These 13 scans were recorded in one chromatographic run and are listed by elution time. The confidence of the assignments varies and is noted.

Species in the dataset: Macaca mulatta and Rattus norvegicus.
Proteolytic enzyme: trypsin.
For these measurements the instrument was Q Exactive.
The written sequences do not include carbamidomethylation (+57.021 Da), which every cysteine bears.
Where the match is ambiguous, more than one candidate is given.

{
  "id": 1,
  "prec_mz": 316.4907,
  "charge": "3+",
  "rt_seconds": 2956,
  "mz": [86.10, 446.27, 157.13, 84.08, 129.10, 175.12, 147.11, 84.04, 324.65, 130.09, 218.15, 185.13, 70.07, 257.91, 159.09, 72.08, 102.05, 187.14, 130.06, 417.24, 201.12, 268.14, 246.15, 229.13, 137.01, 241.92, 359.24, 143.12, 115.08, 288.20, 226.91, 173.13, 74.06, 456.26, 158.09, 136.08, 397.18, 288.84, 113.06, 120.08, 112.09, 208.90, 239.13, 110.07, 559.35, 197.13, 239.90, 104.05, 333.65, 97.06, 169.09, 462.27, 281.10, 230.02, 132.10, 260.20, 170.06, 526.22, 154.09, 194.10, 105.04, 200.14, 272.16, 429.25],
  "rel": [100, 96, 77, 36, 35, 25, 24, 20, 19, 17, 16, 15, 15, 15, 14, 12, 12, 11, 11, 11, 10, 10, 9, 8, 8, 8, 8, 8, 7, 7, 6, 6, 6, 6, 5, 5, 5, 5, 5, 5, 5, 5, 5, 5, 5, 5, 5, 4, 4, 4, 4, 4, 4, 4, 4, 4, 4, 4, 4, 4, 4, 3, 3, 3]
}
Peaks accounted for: {"y1 +K": 147.11, "y1++": 74.06, "y2 +A": 218.15, "y1-H2O": 129.10, "y1-NH3": 130.09, "y2-H2O": 200.14, "y2-NH3": 201.12, "y3-NH3++": 194.10, "b2-H2O": 268.14, "b3-H2O": 397.18, "b4-H2O": 526.22, "a1": 102.05, "imm E-H2O": 84.04, "imm K-NH3": 84.08, "imm R-NH3": 112.09, "imm W": 159.09}
Best candidate: EREEWAK
Reliability: 0.60

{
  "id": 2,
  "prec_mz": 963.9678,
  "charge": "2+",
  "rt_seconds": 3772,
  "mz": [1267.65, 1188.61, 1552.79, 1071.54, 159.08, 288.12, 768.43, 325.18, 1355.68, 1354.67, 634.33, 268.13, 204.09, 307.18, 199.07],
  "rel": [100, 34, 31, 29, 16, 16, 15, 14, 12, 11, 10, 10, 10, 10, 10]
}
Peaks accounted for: {"y7": 768.43, "y10 +TSD": 1071.54, "y12 +PV": 1267.65, "y12++": 634.33, "y13 +S": 1354.67, "y15 +PT": 1552.79, "b2 +SA": 159.08, "b3 +E": 288.12, "y13 isotope": 1355.68}
Best candidate: SAESPTSPVTSDTGSTFKK
Reliability: 0.90

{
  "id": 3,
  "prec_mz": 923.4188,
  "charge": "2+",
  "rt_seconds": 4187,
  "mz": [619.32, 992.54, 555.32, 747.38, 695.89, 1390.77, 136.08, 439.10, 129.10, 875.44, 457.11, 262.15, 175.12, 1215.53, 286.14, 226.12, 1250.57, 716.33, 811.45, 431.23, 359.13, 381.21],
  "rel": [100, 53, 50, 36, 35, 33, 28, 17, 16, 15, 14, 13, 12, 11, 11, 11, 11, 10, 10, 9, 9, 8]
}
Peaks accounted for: {"y1 +R": 175.12, "y2 +S": 262.15, "y5 +PLM(+15.99)": 619.32, "y6 +Q": 747.38, "y7 +Q": 875.44, "y10 +NNF": 1250.57, "y5-CH4SO": 555.32, "internal QP": 226.12, "imm Y": 136.08}
Best candidate: GSYNSSNNFQQPLM(+15.99)SR
Reliability: 0.90

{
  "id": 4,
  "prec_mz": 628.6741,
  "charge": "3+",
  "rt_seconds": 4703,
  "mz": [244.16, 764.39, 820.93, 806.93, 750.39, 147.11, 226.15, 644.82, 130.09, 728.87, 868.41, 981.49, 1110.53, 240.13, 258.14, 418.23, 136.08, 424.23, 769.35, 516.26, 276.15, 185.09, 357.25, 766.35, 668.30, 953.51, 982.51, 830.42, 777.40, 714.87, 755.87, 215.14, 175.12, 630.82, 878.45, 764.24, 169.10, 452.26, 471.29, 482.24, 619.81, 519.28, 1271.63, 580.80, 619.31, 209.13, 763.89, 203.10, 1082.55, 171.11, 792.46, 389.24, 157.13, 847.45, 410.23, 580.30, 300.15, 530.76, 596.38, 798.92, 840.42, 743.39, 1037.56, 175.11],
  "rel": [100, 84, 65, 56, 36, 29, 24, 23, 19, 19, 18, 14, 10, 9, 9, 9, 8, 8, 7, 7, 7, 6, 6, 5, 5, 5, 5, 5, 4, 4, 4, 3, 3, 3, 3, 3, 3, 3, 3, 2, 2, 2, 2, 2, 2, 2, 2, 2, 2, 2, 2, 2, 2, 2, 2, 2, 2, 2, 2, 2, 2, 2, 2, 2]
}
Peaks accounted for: {"y1 +K": 147.11, "y2 +P": 244.16, "y3 +L": 357.25, "y6 +PAA": 596.38, "y10": 1037.56, "y10++": 519.28, "b8": 847.45, "b8++": 424.23, "b11++ +PSQ": 580.30, "b12++ +E": 644.82, "b14++ +PA": 728.87, "b15++ +A": 764.39, "b16++ +L": 820.93, "y1-NH3": 130.09, "y2-H2O": 226.15, "y8-H2O++": 418.23, "y14-NH3++": 750.39, "b8-NH3": 830.42, "b15-NH3++": 755.87, "internal PA": 169.10, "internal PS": 185.09, "internal PAA": 240.13}
Best candidate: GGPRPRPEPSQEPAALPK
Reliability: 0.90

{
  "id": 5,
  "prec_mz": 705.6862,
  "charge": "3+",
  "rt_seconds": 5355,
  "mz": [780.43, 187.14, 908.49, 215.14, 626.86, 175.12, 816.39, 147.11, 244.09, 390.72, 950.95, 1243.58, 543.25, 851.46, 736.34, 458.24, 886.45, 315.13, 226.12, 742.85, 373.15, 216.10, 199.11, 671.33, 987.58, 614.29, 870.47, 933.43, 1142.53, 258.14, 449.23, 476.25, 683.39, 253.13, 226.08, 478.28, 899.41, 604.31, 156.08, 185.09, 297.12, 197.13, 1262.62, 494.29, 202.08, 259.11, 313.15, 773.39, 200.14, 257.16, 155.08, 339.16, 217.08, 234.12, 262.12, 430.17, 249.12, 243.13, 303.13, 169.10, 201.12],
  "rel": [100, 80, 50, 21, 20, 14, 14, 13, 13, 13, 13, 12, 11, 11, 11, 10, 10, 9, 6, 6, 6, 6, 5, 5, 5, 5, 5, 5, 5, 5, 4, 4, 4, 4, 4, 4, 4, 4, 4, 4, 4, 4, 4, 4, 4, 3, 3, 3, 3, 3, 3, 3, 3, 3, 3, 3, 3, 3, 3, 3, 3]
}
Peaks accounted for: {"y1 +K": 147.11, "y4 +SSQ": 449.23, "y7 +SAE": 736.34, "y8 +Y": 899.41, "y10 +DK": 1142.53, "y11 +T": 1243.58, "y16++": 886.45, "y17++ +E": 950.95, "b2 +TI": 215.14, "y2-H2O": 257.16, "y2-NH3": 258.14, "b2-H2O": 197.13, "a2": 187.14, "internal NST": 303.13}
Best candidate: TIELNSTITDKYSAESSQK
Reliability: 0.90

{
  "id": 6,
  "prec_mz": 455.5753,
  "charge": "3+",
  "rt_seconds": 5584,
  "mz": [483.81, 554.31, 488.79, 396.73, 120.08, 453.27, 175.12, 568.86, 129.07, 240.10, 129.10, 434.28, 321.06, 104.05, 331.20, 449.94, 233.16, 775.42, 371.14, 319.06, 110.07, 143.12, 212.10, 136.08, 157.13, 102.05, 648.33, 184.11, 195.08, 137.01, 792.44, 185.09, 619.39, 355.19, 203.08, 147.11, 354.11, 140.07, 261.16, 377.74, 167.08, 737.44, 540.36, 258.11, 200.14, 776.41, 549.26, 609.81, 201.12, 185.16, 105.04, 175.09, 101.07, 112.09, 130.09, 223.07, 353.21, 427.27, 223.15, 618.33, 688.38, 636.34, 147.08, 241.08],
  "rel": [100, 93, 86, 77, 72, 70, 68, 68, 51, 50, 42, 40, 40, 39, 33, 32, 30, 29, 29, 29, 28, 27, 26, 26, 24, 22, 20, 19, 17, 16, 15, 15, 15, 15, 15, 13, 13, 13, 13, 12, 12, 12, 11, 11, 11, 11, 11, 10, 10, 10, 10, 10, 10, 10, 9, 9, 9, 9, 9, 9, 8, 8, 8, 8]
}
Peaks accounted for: {"y1 +R": 175.12, "y6++": 353.21, "y7 +S": 792.44, "y7++": 396.73, "y8++ +I": 453.27, "y9++ +A": 488.79, "y10++ +M": 554.31, "y11++ +Q": 618.33, "b2 +EQ": 258.11, "y3-NH3": 427.27, "y6-NH3": 688.38, "y7-NH3": 775.42, "y11-NH3++": 609.81, "b2-H2O": 240.10, "b2-NH3": 241.08, "b3-H2O": 371.14, "a1": 102.05, "internal MA-CO": 175.09, "internal IS": 201.12, "internal MA": 203.08, "internal FI-CO": 233.16, "internal FI": 261.16, "imm Q": 101.07, "imm M": 104.05, "imm R-NH3": 112.09, "imm F": 120.08}
Best candidate: EQMAISGGFIRR
Reliability: 0.99

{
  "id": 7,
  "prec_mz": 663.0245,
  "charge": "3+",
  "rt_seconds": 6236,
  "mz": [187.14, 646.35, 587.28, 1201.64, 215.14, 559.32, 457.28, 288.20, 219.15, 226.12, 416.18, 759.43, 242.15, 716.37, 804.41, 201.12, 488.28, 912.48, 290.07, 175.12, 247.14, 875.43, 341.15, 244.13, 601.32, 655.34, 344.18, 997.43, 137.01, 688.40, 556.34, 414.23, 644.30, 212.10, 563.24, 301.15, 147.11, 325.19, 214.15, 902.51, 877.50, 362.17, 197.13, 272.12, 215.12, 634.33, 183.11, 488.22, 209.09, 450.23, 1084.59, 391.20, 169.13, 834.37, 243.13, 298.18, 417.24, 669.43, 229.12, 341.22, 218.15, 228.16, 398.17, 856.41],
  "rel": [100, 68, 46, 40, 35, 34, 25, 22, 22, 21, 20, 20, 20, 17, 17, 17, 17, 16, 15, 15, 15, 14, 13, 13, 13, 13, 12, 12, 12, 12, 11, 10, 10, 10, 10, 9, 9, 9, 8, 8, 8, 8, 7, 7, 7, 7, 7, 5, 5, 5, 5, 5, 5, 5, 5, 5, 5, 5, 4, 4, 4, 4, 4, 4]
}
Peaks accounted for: {"y1 +K": 147.11, "y2 +A": 218.15, "y6": 688.40, "y11": 1201.64, "y11++": 601.32, "b2 +TI": 215.14, "y2-NH3": 201.12, "b2-H2O": 197.13, "b3-H2O": 298.18, "a2": 187.14, "internal TLE": 344.18}
Best candidate: TITLEVEPSDTIENVKAK
Reliability: 0.90

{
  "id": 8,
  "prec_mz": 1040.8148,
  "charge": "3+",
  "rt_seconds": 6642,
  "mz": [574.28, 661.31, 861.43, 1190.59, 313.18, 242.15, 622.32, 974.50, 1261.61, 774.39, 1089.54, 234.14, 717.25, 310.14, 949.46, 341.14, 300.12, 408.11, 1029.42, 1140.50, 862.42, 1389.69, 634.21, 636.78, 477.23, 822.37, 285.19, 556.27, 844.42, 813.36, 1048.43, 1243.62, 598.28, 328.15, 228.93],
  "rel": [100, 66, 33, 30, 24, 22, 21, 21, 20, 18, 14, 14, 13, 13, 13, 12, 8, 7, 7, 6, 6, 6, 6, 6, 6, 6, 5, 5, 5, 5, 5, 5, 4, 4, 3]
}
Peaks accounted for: {"y2 +SK": 234.14, "y5 +GGE": 477.23, "y6 +P": 574.28, "y7 +S": 661.31, "y8 +L": 774.39, "y9 +S": 861.43, "y10 +L": 974.50, "y11 +D": 1089.54, "y12 +T": 1190.59, "y13 +A": 1261.61, "y14 +Q": 1389.69, "b3 +AGL": 242.15, "b4 +A": 313.18, "y6-H2O": 556.27, "y9-NH3": 844.42, "y13-H2O": 1243.62, "b7-H3PO4": 622.32, "b10-H3PO4": 949.46, "b10-H2O": 1029.42, "a4": 285.19, "internal PET-H2O": 310.14, "internal PET": 328.15, "internal PGGE": 341.14, "internal PET(+79.97)": 408.11, "internal PET(+79.97)PE": 634.21}
Best candidate: AGLAPET(+79.97)PETPAGASETAQATDLSLSPGGESK
Reliability: 0.60
Runners-up: AGLAPETPET(+79.97)PAGASETAQATDLSLSPGGESK (0.25)

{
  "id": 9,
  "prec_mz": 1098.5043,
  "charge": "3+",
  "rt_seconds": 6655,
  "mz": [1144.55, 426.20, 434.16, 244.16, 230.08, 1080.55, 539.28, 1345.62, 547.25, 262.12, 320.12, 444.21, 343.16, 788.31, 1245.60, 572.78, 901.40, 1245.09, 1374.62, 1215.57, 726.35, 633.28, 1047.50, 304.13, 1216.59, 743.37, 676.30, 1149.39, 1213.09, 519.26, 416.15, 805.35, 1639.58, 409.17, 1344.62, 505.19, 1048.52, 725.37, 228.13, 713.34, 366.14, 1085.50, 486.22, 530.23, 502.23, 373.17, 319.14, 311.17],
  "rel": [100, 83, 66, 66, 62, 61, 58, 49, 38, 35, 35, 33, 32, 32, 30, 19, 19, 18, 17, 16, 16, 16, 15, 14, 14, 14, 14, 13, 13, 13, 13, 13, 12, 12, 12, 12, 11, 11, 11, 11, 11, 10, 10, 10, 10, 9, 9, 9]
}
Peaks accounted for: {"y2 +PK": 244.16, "y9": 1047.50, "y10 +P": 1144.55, "y10++": 572.78, "y11 +A": 1215.57, "y12 +E": 1344.62, "y22++": 1245.09, "b3 +DGF": 320.12, "b4 +N": 434.16, "b5 +I": 547.25, "b6 +E": 676.30, "b7 +E": 805.35, "y10-CH4SO": 1080.55, "y22-CH4SO++": 1213.09, "b4-H2O": 416.15, "b5-NH3": 530.23, "b7-NH3": 788.31, "a5": 519.26, "internal GFN": 319.14, "internal EDK": 373.17, "internal NIEE": 486.22, "internal PYEDK": 633.28, "y22++ isotope": 1245.60}
Best candidate: DGFNIEEPYEDKPDKTAEAPPSEEM(+15.99)TLPK
Reliability: 0.90

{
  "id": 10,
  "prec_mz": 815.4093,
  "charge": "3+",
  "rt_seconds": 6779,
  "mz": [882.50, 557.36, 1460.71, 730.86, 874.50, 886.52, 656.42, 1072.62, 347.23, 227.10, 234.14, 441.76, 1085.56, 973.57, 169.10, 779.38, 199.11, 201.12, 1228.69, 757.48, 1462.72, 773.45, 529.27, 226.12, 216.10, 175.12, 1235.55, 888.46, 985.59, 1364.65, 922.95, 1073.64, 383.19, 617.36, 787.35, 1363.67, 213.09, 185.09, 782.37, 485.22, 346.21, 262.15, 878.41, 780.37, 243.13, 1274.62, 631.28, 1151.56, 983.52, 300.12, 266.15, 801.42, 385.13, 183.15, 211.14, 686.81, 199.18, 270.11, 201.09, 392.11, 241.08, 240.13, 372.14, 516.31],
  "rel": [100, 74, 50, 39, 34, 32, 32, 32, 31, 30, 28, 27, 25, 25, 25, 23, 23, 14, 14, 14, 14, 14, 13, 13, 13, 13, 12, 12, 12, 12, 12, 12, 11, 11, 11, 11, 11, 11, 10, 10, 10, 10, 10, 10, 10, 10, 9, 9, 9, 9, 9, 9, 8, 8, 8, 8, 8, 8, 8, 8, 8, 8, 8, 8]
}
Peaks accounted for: {"y2 +SK": 234.14, "y3 +L": 347.23, "y5 +PI": 557.36, "y7 +TV": 757.48, "y8 +E": 886.52, "y9 +V": 985.59, "y10 +S": 1072.62, "b3 +M(+15.99)ED": 392.11, "b12++": 686.81, "b2-CH4SO": 213.09}
Best candidate: M(+15.99)EDTLEHTDKGVSVETVPILSK
Reliability: 0.90

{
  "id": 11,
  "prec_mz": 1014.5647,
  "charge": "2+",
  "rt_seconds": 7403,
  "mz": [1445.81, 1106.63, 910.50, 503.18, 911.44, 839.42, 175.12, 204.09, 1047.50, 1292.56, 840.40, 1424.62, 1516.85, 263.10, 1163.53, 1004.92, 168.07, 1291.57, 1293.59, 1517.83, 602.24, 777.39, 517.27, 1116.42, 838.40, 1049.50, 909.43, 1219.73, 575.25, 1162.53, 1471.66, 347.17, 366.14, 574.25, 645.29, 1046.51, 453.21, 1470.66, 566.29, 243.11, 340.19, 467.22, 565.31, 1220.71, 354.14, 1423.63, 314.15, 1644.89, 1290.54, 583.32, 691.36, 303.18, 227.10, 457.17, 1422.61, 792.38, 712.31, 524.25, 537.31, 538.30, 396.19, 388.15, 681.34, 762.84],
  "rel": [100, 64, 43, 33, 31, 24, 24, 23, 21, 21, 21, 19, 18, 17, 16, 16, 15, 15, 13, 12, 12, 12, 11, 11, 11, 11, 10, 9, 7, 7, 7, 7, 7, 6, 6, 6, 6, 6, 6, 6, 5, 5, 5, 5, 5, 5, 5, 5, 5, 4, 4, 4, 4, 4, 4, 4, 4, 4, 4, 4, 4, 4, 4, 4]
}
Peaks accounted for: {"y1 +R": 175.12, "y3 +GA": 303.18, "y10": 910.50, "y12 +PV": 1106.63, "y13 +L": 1219.73, "y15 +PE": 1445.81, "y16 +A": 1516.85, "y18 +GA": 1644.89, "b7": 583.32, "b7-H2O": 565.31, "b7-NH3": 566.29, "b9-NH3": 792.38, "internal NGA": 243.11, "internal NGAA": 314.15, "internal PEL": 340.19}
Best candidate: GIVNGAAPELPVPTGGPVVGAR
Reliability: 0.90

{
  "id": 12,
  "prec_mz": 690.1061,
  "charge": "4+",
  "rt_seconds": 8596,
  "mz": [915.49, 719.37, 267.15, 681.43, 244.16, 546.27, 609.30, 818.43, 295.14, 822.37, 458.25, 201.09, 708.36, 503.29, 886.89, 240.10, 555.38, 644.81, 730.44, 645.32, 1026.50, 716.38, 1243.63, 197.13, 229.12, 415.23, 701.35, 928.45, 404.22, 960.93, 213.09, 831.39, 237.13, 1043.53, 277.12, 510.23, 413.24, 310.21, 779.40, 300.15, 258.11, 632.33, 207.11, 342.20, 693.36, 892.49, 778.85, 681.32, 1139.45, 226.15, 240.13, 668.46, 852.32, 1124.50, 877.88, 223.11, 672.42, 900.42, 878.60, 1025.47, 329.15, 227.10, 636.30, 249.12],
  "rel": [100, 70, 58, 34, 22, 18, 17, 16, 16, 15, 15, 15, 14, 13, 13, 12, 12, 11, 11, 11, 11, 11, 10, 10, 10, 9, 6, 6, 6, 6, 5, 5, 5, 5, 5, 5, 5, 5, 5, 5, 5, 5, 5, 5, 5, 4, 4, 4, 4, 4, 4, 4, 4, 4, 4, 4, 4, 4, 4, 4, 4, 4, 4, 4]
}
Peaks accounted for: {"y3 +QTR": 404.22, "y4 +V": 503.29, "y5 +E": 632.33, "y6 +S": 719.37, "y7 +V": 818.43, "y8 +P": 915.49, "y8++": 458.25, "y9 +Q": 1043.53, "y11 +AE": 1243.63, "b11++": 644.81, "b12++ +L": 701.35, "b2-NH3": 240.13, "b11-NH3++": 636.30, "internal AID": 300.15, "internal AEQ": 329.15, "internal IDL": 342.20, "internal AIDL": 413.24}
Best candidate: QKEVNENFAIDLIAEQPVSEVQTR
Reliability: 0.90

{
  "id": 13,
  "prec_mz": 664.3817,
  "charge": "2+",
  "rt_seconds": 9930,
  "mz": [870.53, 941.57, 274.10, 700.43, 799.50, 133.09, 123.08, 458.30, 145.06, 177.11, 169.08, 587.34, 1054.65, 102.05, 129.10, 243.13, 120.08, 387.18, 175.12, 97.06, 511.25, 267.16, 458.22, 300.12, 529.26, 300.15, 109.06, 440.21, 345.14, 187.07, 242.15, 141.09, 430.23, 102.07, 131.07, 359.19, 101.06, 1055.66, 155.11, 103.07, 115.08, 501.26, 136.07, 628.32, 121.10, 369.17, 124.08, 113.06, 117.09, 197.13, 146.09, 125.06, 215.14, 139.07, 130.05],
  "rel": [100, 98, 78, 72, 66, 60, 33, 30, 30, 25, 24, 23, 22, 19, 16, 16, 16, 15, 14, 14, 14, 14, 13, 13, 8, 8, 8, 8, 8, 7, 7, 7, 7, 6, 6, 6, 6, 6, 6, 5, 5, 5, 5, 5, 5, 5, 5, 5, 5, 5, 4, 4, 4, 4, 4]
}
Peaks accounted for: {"y1 +R": 175.12, "y4 +GLL": 458.30, "y5 +E": 587.34, "y6 +I": 700.43, "y7 +V": 799.50, "y8 +A": 870.53, "y9 +A": 941.57, "y10 +L": 1054.65, "b2 +SG": 145.06, "b3 +E": 274.10, "b4 +L": 387.18, "b5 +A": 458.22, "b6 +A": 529.26, "b4-H2O": 369.17, "b5-H2O": 440.21, "b6-H2O": 511.25, "a4": 359.19, "a5": 430.23, "internal GE": 187.07, "internal AAV": 242.15, "internal EL": 243.13, "internal GEL": 300.15, "imm E": 102.05}
Best candidate: SGELAAVIEGLLR
Reliability: 0.99